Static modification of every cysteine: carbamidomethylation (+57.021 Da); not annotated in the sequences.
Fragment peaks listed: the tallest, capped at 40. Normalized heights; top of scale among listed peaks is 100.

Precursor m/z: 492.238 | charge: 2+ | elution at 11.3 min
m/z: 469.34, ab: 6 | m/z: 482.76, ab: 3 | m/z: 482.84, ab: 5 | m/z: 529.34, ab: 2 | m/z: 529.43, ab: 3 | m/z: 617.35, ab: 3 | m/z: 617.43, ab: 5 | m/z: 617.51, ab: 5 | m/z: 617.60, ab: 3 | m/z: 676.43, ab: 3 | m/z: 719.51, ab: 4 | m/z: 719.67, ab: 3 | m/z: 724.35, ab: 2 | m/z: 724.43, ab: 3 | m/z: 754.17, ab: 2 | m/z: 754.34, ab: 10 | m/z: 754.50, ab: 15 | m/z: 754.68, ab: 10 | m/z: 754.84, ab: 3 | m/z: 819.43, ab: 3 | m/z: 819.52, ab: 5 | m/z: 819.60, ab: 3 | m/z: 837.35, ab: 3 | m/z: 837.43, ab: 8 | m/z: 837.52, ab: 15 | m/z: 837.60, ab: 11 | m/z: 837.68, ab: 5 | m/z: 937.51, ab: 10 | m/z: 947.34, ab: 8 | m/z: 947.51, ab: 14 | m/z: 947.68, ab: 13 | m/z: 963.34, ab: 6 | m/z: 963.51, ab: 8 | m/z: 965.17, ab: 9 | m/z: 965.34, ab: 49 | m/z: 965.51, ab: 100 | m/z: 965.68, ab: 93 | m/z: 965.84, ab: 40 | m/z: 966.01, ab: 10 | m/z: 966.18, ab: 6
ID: GGDHHGYIK
Confidence: 75%
Close rivals: anything else, probability 25%
Fragment assignments: {"754.50": "y6", "837.52": "b8", "617.43": "y5", "819.52": "b8-H2O", "724.43": "b7"}

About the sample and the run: Species listed for the study: Mycoplasmoides genitalium G37 and Mycoplasma mycoides subsp. capri str. GM12. Experimental condition: strain: JCVI-Syn3A; material: membrane-enriched cell fraction; genotype: synthetic minimal genome; medium: SP4 medium with 3 mg/mL maltose; time: stationary phase; extract: trypsin/Lys-C digest, C18 cleanup. The digesting enzyme was trypsin. Spectra from LTQ Orbitrap Velos Pro. Fragments were measured at unit resolution, so match them within 0.5 m/z.